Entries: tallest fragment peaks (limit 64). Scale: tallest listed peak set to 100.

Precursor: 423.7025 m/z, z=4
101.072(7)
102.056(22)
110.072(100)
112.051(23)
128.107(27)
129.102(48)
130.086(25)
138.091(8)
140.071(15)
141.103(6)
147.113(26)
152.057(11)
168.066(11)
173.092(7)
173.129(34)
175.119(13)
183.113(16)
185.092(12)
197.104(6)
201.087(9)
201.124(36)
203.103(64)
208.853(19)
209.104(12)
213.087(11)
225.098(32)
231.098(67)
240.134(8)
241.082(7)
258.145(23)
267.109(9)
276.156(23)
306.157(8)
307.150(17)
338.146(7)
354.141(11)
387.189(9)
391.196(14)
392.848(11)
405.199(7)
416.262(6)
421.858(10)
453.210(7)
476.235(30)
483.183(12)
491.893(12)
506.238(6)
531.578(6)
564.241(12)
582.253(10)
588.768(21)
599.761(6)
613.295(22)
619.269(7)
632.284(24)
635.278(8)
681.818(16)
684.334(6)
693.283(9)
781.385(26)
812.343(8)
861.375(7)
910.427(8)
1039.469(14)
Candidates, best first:
1) VTEVSHEEPAHAEEK, near certain
Chemical formula: C71H110N20O28
Precursor mass error: +0.6 ppm
Bond coverage: 14 of 14
Observed mass: 1690.781 Da
Residues whose order the peaks leave open: none
What each peak is:
101.072(7) <?>
102.056(22) <imm. E>
110.072(100) <imm. H>
112.051(23) <?>
128.107(27) <?>
129.102(48) <y1-H2O>
130.086(25) <y1-NH3>
138.091(8) <?>
140.071(15) <?>
141.103(6) <?>
147.113(26) <y1>
152.057(11) <?>
168.066(11) <?>
173.092(7) <internal AE-CO>
173.129(34) <a2>
175.119(13) <?>
183.113(16) <b2-H2O>
185.092(12) <?>
197.104(6) <internal SH-CO>
201.087(9) <internal AE>
201.124(36) <b2>
203.103(64) <y3++>
208.853(19) <?>
209.104(12) <internal AH>
213.087(11) <internal TE-H2O>
225.098(32) <internal SH>
231.098(67) <internal TE>
240.134(8) <?>
241.082(7) <?>
258.145(23) <y2-H2O>
267.109(9) <internal HE>
276.156(23) <y2>
306.157(8) <internal PAH>
307.150(17) <y5++>
338.146(7) <internal HAE>
354.141(11) <internal SHE>
387.189(9) <y3-H2O>
391.196(14) <y7++>
392.848(11) <y10+++>
405.199(7) <y3>
416.262(6) <?>
421.858(10) <y11+++>
453.210(7) <internal EVSH>
476.235(30) <y4>
483.183(12) <internal SHEE>
491.893(12) <?>
506.238(6) <internal PAHAE>
531.578(6) <y14+++>
564.241(12) <?>
582.253(10) <?>
588.768(21) <y10++>
599.761(6) <?>
613.295(22) <y5>
619.269(7) <?>
632.284(24) <y11++>
635.278(8) <internal PAHAEE>
681.818(16) <y12++>
684.334(6) <y6>
693.283(9) <?>
781.385(26) <y7>
812.343(8) <?>
861.375(7) <?>
910.427(8) <y8>
1039.469(14) <y9>

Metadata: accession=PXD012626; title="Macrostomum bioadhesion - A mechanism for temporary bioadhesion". This one is from Macrostomum lignano. The sample: strain: DV1; material: tail tissue; extract: deglycosylated. Cleaved with trypsin. Tandem mass spectra were obtained on Q Exactive by means of HCD fragmentation.